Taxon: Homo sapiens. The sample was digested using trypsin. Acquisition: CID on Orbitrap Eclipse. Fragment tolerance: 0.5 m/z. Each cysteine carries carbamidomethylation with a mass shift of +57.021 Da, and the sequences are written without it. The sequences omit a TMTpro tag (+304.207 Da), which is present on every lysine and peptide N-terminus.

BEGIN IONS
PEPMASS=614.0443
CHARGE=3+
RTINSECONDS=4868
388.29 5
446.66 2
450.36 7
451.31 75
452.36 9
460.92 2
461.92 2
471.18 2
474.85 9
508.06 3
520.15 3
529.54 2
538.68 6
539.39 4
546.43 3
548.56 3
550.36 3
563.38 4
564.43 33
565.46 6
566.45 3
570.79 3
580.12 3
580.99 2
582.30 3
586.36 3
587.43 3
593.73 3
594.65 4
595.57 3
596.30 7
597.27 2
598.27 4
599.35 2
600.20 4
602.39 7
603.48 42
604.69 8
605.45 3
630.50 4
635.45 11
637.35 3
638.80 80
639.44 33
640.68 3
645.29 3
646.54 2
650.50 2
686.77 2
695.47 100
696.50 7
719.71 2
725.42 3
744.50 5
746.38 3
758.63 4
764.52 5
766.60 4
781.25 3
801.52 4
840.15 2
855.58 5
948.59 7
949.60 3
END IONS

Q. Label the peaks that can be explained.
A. {"y1": 451.31, "y2": 564.43, "y3": 635.45, "y4": 764.52, "b4": 744.50, "b5": 801.52, "b6": 948.59, "b6^2": 474.85, "b8^2": 603.48, "b9^2": 638.80, "b10^2": 695.47, "y1 13C": 452.36, "y2 13C": 565.46, "b6 13C": 949.60}

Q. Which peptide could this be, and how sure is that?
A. LLNVGFQEALK
Estimated confidence: 99%
Other candidates: none found

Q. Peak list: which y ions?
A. y1, y2, y3 and y4.

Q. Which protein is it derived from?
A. Beta-1,4-galactosyltransferase 1 (B4GALT1, P15291), residues 227 to 237.

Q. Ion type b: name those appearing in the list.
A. b4, b5, b6, b8, b9 and b10.